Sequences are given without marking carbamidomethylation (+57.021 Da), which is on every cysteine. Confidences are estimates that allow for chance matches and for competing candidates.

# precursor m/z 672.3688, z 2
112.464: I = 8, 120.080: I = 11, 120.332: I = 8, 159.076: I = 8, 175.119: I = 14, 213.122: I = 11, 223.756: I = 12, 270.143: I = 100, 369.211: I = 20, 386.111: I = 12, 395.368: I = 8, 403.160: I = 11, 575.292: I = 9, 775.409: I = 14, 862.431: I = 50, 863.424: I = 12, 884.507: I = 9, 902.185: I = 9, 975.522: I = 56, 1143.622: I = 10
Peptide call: (+27.99)-AIGVLSSLVWDR, 0.90
Mods: formylation on the N-terminus; Formula: C61H98N16O18; Theoretical neutral mass: 1342.7245 Da; Matched intensity: 70%; Source protein: Citrate synthase, mitochondrial (cs, Q553V1); Species: Dictyostelium discoideum; Order not shown by the fragments: A1-I2, S7-L8, V9-D11
Peak annotations: y1 at 175.119, b2 at 213.122, b3 at 270.143, b4 at 369.211, y4 at 575.292, y6 at 775.409, y7 at 862.431, y8 at 975.522

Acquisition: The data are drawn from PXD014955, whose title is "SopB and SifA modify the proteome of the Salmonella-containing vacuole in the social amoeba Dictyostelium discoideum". Species listed for the study: Dictyostelium discoideum and Salmonella enterica subsp. enterica serovar Typhimurium str. 14028S. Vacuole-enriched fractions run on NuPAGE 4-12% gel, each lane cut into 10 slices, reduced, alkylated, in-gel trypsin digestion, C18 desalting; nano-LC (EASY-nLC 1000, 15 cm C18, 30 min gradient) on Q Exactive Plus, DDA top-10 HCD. Experimental condition: fraction: gel slice 5. Proteins were cut into peptides with trypsin. Fragmentation method: HCD.